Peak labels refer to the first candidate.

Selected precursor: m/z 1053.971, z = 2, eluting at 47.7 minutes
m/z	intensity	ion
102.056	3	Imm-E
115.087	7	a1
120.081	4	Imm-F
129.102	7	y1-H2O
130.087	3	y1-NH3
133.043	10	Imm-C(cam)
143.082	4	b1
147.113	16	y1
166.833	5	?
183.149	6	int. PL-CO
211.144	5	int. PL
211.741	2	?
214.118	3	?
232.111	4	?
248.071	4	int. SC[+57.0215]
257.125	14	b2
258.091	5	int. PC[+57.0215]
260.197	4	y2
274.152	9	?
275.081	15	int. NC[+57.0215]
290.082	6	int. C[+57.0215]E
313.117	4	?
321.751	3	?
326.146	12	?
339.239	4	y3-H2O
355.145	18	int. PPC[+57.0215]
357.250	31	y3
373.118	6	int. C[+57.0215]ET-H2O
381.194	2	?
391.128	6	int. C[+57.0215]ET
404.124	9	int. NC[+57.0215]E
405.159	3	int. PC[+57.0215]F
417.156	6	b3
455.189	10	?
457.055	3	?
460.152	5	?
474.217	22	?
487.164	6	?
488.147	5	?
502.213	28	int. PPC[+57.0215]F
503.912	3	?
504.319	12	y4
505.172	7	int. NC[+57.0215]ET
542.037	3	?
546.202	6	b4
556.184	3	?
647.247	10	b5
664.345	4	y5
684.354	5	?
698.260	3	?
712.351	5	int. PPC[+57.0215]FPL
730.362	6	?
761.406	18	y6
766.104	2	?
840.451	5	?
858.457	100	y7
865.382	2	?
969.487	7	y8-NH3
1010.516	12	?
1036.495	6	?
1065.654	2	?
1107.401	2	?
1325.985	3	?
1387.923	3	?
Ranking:
1. [+43.0058]-VNC[+57.0215]ETSC[+57.0215]VQQPPC[+57.0215]FPLK - 0.99
Modifications: carbamylation on the N-terminus, carbamidomethylation on C3, carbamidomethylation on C7 and carbamidomethylation on C13; Theoretical neutral mass: 2105.9333 Da; Bonds covered: 12 of 16; Protein: Myeloperoxidase (MPO, P05164); Residues: 279-295; Observed mass: 2105.927 Da; Order not fixed by the main ion series: S6-Q10

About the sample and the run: The origin of the sample is Homo sapiens. Sample conditions: clinical group: histologically normal; time: adult; material: monocytes; extract: basic reversed-phase peptide fractionation; method: basic reversed-phase fractionation, LTQ Orbitrap Velos; fraction: 08. Fragmented using HCD.